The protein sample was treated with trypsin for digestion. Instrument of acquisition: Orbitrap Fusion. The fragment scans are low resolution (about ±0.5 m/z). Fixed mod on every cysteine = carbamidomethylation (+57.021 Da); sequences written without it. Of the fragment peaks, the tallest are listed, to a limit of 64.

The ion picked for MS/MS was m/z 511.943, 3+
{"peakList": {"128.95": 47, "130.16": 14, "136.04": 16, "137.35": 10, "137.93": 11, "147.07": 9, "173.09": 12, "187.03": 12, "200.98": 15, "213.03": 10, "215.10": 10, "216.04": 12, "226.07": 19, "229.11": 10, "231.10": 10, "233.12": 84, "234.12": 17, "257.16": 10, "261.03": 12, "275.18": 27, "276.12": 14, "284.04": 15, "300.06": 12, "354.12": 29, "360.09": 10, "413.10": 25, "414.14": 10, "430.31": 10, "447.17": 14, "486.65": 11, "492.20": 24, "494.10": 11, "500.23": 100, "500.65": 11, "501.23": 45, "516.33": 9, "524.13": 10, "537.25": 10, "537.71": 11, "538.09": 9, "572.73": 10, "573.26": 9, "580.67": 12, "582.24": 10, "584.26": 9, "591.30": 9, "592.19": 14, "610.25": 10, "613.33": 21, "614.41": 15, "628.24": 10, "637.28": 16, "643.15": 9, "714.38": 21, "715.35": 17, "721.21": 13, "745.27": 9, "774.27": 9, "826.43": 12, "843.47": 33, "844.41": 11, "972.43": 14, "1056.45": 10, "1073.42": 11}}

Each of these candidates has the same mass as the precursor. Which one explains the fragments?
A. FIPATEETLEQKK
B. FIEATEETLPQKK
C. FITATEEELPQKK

B
A count of matched b and y ions gives 5 for A, 14 for B and 8 for C.

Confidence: 99%
Peak annotations:
ion	m/z
y1	147.07
y2	275.18
y4	500.23
y5	613.33
y6	714.38
y7	843.47
y8	972.43
y8^2	486.65
y9^2	537.71
y10^2	572.73
y11^2	637.28
b2	261.03
y1-H2O	128.95
y2-H2O	257.16
y7-NH3	826.43
y9-NH3	1056.45
a2	233.12
y7 isotope	844.41